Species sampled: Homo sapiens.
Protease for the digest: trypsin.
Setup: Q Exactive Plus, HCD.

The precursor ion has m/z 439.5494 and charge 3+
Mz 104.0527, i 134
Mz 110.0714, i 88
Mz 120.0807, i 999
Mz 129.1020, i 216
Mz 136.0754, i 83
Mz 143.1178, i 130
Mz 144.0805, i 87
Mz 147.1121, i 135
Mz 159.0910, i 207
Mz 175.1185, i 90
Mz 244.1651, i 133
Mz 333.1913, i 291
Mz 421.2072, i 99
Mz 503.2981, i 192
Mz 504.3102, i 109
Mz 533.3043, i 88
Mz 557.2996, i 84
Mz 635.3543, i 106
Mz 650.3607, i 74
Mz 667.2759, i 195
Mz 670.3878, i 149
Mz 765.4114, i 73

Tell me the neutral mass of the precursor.
Evaluating 3 × (m/z − 1.00728) gives 1315.626 Da.

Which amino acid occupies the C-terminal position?
Lysine, K.

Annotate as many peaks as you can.
imm. F 120.0807
y2 333.1913
y1-H2O 129.1020
imm. W 159.0910
b5 667.2759
y4 503.2981
y1 147.1121
imm. M 104.0527
b3 421.2072
imm. Y 136.0754
y5 650.3607

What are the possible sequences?
KYEMDFGIWK
ID confidence: near certain

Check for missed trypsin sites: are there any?
The count is 1, after K1.

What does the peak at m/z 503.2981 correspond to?
At m/z 503.2981 the ion is y4, which denotes the last 4 residues (GIWK), charge 1+.

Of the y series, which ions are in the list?
y1, y2, y4 and y5.